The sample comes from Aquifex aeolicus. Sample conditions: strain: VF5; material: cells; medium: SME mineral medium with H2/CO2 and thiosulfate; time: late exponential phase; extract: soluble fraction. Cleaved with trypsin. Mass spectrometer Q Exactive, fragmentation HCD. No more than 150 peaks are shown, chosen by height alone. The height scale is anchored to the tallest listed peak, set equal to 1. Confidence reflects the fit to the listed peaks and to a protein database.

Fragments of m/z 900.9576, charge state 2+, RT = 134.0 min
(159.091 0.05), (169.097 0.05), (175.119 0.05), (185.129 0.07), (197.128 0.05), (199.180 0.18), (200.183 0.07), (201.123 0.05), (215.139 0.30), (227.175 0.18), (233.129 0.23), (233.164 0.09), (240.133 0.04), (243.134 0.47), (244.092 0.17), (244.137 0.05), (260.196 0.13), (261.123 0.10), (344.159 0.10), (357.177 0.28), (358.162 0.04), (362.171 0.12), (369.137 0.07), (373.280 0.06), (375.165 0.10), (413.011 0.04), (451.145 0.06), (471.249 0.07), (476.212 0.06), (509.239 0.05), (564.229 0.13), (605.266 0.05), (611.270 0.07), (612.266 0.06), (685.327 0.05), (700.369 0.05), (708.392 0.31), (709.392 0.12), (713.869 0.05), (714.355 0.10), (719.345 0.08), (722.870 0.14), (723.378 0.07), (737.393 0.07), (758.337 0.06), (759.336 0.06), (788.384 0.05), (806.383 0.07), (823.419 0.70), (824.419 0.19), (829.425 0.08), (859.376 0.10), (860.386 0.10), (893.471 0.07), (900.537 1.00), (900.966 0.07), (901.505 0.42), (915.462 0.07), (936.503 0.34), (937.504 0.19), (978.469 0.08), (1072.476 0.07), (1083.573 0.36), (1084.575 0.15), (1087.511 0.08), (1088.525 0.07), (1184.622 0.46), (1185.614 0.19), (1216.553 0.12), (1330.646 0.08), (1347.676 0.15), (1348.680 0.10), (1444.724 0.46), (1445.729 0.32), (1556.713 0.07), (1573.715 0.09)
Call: LENPYTFIN(deam)GYDIIK, probability 99%
Chemical formula: C85H125N17O26
Intensity explained: 62%
Protein's organism: Aquifex aeolicus
Observed mass: 1799.901 Da
Stretches of unproven order: L1-E2, G10-D12, I14-K15
Explained peaks: y2 = 260.196; y3 = 373.280; y6 = 708.392; y7 = 823.419; y8 = 936.503; y9 = 1083.573; y10 = 1184.622; y11 = 1347.676; y12 = 1444.724; y12++ = 722.870; b2 = 243.134; b3 = 357.177; y11-NH3 = 1330.646; y12-H2O++ = 713.869; y12-NH3++ = 714.355; a2 = 215.139; internal II-CO = 199.180; internal II = 227.175; internal PY-CO = 233.129; internal EN = 244.092; internal PY = 261.123; internal PYT-H2O = 344.159; internal PYT = 362.171; internal NPY = 375.165; internal N(deam)GYD = 451.145; internal NPYT = 476.212; internal PYTF = 509.239; internal II-CO isotope = 200.183; b2 isotope = 244.137; y6 isotope = 709.392; y7 isotope = 824.419; y8 isotope = 937.504; y9 isotope = 1084.575; y11 isotope = 1348.680; y12 isotope = 1445.729